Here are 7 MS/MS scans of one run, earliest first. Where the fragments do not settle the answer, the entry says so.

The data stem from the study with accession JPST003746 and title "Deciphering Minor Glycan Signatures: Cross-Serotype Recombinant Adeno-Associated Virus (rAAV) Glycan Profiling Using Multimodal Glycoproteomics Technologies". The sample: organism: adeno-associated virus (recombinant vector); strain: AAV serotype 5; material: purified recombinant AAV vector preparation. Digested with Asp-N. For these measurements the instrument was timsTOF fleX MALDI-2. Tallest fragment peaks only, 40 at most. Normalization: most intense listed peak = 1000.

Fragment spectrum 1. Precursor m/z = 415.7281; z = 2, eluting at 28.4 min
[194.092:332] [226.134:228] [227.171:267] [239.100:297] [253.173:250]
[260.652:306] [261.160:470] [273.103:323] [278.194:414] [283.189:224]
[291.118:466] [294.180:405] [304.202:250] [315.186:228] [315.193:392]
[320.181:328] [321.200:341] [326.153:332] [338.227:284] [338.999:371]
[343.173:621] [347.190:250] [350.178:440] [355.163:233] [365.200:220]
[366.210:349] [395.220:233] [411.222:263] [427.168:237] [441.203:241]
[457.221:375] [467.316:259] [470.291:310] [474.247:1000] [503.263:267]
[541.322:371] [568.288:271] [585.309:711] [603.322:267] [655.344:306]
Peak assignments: nothing assigned
Matches: unidentified

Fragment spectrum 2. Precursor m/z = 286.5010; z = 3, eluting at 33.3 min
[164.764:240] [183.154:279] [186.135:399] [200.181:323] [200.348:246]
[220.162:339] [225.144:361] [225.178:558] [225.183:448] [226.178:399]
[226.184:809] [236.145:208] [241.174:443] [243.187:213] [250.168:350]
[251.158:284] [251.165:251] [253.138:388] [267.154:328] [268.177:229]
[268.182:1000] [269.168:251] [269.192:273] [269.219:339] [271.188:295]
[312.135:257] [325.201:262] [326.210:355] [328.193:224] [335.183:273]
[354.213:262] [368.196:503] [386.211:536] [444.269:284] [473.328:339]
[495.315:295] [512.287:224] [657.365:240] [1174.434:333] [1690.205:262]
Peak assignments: nothing assigned
Matches: no reliable match

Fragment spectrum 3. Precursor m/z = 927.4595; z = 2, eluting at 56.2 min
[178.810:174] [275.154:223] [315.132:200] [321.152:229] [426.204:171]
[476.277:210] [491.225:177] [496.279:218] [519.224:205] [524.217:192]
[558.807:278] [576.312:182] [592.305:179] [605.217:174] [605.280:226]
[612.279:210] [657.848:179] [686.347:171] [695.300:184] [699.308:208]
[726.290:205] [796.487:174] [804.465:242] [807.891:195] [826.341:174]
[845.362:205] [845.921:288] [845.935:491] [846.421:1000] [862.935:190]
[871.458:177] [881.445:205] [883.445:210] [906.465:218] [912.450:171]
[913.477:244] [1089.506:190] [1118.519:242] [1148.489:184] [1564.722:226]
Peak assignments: nothing assigned
Matches: no confident match

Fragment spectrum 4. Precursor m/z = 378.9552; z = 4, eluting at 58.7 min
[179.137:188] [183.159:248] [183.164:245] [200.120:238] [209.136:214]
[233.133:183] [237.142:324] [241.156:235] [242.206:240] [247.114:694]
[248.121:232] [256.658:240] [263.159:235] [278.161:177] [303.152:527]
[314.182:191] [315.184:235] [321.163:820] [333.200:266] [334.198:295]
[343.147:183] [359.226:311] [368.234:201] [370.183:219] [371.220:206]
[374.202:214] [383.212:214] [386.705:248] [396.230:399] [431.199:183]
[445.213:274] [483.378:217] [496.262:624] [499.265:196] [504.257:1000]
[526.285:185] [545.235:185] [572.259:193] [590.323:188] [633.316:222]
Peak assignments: nothing assigned
Matches: unidentified

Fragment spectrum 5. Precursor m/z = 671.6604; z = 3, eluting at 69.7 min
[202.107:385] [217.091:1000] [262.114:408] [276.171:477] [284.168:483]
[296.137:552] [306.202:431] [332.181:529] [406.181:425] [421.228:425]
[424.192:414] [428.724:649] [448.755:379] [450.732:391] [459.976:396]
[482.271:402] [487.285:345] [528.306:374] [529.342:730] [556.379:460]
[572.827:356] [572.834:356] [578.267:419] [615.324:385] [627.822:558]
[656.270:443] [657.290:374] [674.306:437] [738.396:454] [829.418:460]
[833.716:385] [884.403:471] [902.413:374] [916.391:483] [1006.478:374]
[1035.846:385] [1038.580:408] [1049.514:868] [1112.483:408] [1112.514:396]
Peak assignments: 884.403 = y7 | 1112.514 = y9 | 674.306 = b6
Matches:
1) DEQTTVKVPMM(+15.99)NRLGMF - 0.20
2) DEQTTVKVPMMNRLGM(+15.99)F - 0.15
The doubt is over which residue is modified.

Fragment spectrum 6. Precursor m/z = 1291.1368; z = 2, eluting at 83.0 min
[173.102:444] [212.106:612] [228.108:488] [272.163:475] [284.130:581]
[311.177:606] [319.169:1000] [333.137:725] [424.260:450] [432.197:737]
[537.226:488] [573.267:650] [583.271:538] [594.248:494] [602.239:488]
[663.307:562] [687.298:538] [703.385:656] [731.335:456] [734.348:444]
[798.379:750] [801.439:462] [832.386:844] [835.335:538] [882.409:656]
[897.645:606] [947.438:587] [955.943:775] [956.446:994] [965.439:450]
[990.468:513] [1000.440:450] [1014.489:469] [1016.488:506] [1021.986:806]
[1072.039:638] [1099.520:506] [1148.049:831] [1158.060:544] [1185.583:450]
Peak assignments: nothing assigned
Matches: unknown

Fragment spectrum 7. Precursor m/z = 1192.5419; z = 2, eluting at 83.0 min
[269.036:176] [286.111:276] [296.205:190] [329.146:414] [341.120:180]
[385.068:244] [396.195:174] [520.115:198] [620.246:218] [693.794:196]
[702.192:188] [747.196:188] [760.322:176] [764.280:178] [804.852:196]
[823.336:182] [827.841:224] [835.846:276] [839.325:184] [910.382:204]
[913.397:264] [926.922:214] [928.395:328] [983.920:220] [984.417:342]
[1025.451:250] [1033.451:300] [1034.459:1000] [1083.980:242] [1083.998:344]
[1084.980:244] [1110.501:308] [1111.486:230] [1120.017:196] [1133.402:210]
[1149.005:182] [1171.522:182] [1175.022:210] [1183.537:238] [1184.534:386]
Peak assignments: nothing assigned
Matches: no reliable match